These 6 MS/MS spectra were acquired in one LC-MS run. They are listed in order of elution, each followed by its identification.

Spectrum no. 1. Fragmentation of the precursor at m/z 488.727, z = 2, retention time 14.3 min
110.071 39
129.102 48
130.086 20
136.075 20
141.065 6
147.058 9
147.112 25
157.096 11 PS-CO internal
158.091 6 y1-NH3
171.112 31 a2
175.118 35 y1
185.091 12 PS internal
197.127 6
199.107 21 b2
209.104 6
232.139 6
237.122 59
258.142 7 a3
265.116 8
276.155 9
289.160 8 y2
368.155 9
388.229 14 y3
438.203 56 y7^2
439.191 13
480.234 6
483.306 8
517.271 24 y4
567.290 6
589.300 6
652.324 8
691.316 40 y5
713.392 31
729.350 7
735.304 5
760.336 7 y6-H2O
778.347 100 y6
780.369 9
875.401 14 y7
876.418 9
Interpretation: TPSC[+71.0371]EVNR
Posterior probability: 0.90
Other candidates: none in contention

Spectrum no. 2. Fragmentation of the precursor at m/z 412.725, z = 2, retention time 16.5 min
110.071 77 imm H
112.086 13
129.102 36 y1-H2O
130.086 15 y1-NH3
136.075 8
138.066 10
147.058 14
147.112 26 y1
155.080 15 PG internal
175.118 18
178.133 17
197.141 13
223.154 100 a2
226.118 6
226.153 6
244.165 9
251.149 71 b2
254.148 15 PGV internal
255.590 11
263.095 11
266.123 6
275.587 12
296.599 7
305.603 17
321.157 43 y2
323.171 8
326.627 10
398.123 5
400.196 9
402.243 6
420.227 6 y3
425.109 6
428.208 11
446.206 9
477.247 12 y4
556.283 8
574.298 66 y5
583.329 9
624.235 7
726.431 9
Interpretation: HLPGVC[+71.0371]K
Posterior probability: 0.90
Other candidates: none in contention

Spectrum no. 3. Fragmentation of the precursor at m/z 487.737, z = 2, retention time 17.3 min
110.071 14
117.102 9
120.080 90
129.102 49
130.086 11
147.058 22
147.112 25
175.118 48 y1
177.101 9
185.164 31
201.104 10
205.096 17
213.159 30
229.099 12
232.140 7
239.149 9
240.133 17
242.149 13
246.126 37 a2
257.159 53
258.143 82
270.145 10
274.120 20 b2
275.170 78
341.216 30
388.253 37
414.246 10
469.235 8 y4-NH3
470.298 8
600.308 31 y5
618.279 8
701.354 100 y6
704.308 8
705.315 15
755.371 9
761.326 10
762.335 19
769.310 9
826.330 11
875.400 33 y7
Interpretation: VC[+71.0371]TNPVDR
Posterior probability: 0.90
Other candidates: none in contention

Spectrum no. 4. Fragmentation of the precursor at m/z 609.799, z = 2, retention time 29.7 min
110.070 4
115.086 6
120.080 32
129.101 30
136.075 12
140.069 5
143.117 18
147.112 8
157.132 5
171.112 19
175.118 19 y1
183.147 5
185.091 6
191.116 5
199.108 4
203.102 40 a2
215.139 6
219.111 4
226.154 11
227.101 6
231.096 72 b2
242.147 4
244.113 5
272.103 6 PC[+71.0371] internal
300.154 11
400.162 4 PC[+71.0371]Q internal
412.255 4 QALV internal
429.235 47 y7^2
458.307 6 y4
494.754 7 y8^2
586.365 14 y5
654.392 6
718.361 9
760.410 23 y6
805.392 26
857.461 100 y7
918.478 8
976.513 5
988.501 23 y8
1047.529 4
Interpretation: TEMPC[+71.0371]QALVR
Posterior probability: 0.90
Other candidates: none in contention

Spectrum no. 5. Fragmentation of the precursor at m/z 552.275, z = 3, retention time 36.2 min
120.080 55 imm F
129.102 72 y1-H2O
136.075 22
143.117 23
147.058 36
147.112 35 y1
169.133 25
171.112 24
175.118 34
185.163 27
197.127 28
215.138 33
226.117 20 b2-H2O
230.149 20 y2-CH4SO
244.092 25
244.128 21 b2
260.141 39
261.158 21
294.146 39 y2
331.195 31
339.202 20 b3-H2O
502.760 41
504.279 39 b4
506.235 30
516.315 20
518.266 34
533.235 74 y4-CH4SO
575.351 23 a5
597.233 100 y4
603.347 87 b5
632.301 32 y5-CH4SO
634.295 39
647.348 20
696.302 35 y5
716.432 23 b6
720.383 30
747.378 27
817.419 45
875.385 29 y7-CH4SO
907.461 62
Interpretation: DKLFVINEVC[+71.0371]EM[+15.9949]K
Posterior probability: 0.90
Other candidates: none in contention

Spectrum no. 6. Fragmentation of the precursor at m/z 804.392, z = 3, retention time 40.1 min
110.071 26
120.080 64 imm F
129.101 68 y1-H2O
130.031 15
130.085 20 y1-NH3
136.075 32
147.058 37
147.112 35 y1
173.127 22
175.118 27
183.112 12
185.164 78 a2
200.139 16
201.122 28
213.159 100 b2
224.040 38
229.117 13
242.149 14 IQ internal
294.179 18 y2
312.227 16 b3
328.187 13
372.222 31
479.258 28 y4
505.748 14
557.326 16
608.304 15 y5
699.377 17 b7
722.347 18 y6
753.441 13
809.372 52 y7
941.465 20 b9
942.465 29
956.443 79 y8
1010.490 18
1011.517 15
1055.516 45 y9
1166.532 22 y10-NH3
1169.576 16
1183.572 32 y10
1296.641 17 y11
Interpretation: IVVADSNNQC[+71.0371]IQVFSNEGQFK
Posterior probability: 0.90
Other candidates: none in contention

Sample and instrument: Material from Homo sapiens was analysed. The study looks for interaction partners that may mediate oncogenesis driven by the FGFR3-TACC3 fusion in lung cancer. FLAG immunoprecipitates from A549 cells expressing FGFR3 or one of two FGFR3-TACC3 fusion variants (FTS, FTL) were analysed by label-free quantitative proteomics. Conditions of this sample: strain: A549; material: cell lysate immunoprecipitate; extract: anti-FLAG immunoprecipitation. Protease: trypsin. Run on Orbitrap Exploris 480, fragmented with HCD.